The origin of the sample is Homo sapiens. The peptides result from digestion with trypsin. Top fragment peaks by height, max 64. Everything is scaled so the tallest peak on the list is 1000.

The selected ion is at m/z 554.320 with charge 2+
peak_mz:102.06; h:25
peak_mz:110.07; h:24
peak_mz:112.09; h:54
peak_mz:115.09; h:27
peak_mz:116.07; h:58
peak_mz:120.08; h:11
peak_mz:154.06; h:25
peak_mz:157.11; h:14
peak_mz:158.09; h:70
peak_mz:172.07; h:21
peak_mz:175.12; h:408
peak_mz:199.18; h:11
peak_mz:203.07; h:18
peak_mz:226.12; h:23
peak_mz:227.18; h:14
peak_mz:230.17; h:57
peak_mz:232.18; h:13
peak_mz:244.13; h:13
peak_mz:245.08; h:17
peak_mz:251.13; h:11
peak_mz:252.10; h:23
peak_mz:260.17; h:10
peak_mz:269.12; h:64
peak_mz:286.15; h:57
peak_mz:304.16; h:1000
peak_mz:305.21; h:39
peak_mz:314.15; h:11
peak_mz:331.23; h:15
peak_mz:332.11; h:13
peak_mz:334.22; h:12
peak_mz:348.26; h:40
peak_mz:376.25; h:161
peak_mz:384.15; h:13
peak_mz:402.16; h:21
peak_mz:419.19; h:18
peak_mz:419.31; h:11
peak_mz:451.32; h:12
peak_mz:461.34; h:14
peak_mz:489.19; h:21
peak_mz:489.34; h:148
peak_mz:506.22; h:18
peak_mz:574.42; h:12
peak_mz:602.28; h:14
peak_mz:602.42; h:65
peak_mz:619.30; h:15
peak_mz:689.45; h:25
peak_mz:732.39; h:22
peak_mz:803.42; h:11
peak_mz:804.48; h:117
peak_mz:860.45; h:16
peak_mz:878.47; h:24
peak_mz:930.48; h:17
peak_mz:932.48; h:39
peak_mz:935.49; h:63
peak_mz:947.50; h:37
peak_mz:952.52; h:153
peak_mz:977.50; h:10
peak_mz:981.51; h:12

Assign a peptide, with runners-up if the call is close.
(+304.21)-ALLSDER 0.99

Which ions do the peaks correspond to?
102.06: E immonium, 112.09: R-NH3 immonium, 157.11: y1-H2O, 158.09: y1-NH3, 175.12: y1, 199.18: internal LL-CO, 203.07: internal SD, 227.18: internal LL, 245.08: internal DE, 286.15: y2-H2O, 304.16: y2, 305.21: cleaved tag, 332.11: internal SDE, 348.26: a1, 376.25: b1, 402.16: y3-NH3, 419.19: y3, 461.34: a2, 489.19: y4-NH3, 489.34: b2, 506.22: y4, 574.42: a3, 602.28: y5-NH3, 602.42: b3, 619.30: y5, 689.45: b4, 732.39: y6, 804.48: b5

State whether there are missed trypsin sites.
None.

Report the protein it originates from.
LLGL scribble cell polarity complex component 2 (LLGL2, Q6P1M3), residues 979 to 985.

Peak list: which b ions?
b1, b2, b3, b4 and b5.